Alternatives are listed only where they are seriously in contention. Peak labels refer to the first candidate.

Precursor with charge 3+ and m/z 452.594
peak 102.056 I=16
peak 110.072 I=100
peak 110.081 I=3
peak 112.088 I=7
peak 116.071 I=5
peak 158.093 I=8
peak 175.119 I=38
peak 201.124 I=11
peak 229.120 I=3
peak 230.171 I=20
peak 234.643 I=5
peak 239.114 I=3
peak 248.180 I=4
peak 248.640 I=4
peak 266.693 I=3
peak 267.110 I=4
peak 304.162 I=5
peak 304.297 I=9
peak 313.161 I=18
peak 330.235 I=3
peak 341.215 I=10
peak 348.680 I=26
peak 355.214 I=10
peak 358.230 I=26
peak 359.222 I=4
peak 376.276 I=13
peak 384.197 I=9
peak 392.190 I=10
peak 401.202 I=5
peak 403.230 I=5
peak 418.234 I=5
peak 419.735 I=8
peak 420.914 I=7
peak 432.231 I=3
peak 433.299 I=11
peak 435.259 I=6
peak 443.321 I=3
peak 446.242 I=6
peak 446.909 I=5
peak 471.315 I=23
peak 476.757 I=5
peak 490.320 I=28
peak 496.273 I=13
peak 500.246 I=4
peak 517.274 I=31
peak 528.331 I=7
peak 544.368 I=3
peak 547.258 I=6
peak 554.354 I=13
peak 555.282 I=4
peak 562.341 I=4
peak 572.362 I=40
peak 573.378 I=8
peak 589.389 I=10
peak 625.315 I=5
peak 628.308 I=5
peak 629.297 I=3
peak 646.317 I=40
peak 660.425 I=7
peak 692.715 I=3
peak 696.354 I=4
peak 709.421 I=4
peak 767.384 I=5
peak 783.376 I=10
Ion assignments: 110.072 imm. H | 572.362 y3-NH3 | 490.320 y2 | 348.680 b4²⁺ | 230.171 cleaved tag | 313.161 b3²⁺ | 102.056 imm. E | 376.276 y1 | 496.273 b2 | 589.389 y3 | 384.197 b5²⁺ | 660.425 y4 | 625.315 b3 | 767.384 b5 | 248.640 b2²⁺ | 696.354 b4
ID: (tmt)-EHEAAVNK(tmt)
Posterior probability: 0.99
Formula: C53[13C]8H100N14[15N]2O18; Share of listed intensity explained: 44%; Bond coverage: 6 of 7; Source protein: GRIP and coiled-coil domain-containing protein 2 (Gcc2, D3ZZL9); Residues: 264-271; Taxon: Rattus norvegicus; Neutral mass: 1354.760 Da; Order taken from the database: E1-H2

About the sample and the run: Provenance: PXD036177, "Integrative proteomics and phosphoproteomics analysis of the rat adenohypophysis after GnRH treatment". Sample organism: Rattus norvegicus. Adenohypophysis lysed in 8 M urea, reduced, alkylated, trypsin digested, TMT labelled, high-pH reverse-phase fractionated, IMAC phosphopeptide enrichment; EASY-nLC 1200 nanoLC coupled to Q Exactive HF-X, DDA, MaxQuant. Sample details: material: adenohypophysis; multiplexed conditions: negative control and GnRH (gonadorelin) treated. The enzyme used for digestion was trypsin. Fragmentation by HCD.